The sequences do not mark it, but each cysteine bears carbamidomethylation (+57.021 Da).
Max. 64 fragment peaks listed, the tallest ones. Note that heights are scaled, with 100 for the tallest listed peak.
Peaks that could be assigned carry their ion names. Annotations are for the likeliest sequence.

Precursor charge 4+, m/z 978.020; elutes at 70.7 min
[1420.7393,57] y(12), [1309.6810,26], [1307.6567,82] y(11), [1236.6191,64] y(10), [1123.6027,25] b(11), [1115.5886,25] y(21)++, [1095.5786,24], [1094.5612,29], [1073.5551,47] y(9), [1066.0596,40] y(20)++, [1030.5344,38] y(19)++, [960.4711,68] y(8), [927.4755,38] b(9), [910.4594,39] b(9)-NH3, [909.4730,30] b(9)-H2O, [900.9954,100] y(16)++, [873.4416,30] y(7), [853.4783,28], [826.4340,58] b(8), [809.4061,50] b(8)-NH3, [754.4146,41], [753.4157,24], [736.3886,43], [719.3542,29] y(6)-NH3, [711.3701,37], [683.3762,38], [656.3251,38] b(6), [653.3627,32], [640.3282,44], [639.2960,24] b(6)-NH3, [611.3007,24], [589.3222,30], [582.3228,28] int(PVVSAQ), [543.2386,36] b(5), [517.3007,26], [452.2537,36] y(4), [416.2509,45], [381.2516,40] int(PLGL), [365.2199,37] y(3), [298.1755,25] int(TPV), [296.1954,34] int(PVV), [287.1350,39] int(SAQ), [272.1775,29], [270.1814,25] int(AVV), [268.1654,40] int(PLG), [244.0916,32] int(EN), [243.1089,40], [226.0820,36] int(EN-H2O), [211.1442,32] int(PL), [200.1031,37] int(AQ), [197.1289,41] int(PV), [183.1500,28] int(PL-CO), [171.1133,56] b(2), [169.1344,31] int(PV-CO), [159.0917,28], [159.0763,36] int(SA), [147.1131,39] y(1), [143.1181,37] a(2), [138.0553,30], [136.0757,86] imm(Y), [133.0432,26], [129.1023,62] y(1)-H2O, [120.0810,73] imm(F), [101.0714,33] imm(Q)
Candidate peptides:
1. VAENELGITPVVSAQAVVAGSDPLGLIAYLSHFHSAFK selected as M+1	high, 85%
2. other	very low, 15%
Mods: none
Chemical formula: C179H279N45O53
Calculated monoisotopic mass: 3907.0520 Da
Share of listed intensity explained: 74%
Protein match: [F-actin]-monooxygenase MICAL1 (MICAL1, Q8TDZ2)
Location: 575-612
Species: Homo sapiens

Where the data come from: Material from Homo sapiens was analysed. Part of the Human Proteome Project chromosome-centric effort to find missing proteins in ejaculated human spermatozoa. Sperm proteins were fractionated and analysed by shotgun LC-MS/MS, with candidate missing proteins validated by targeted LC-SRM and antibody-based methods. Sample details: material: ejaculated spermatozoa. Cleaved with trypsin. Precursor fragmentation: HCD.